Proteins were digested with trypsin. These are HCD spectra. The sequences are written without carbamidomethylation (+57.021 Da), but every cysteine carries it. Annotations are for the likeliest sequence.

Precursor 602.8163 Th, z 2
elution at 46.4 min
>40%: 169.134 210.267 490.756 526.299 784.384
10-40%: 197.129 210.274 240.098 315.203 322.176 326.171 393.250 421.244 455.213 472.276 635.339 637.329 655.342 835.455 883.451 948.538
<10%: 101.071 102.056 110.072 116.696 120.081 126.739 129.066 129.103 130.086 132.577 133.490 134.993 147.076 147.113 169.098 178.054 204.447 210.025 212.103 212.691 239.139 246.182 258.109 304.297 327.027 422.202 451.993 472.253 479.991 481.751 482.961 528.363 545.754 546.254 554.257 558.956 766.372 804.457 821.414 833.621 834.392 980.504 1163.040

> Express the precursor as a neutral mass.
Computed: 1203.618 Da. Method: (m/z − 1.00728) × 2.

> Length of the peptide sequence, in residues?
A total of 11 residues.

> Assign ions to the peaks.
imm(Q) = 101.071 | imm(E) = 102.056 | y1-H2O = 129.103 | y1-NH3 = 130.086 | y1 = 147.113 | int(PA) = 169.098 | a2 = 197.129 | int(PN) = 212.103 | y3 = 315.203 | b3 = 322.176 | int(PVE) = 326.171 | a4 = 393.250 | b4 = 421.244 | int(PVEE) = 455.213 | y9-H2O^2+ = 481.751 | y9^2+ = 490.756 | y5 = 526.299 | y6-H2O = 637.329 | y6 = 655.342 | y7-H2O = 766.372 | y7 = 784.384 | y8 = 883.451 | y9 = 980.504

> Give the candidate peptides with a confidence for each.
(-17.03)-QLPVEEPNPAK
Certainty: firm

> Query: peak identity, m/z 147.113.
The peak at m/z 147.113 comes from y1, that is, the last residue (K), charge 1+.

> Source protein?
Radiation-inducible immediate-early gene IEX-1 (IER3, P46695), residues 74 to 84.

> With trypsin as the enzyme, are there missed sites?
No.